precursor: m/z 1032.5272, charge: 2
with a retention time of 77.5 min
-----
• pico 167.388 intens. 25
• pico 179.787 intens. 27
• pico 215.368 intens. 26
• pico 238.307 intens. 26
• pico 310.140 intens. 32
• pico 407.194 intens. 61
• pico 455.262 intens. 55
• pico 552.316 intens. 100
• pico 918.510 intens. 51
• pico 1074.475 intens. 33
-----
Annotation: 310.140 (int(PPD)); 407.194 (int(PPPD)); 455.262 (y4); 552.316 (y5); 918.510 (y9)
Suggested sequence: LNDGTPPPDPAAPPATPPPNK (uncertain)

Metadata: Derived from Chlamydomonas reinhardtii. Experimental condition: strain: M32; genotype: wild type; material: isolated cilia. Enzyme: trypsin. Fragmentation: HCD; instrument: Q Exactive HF.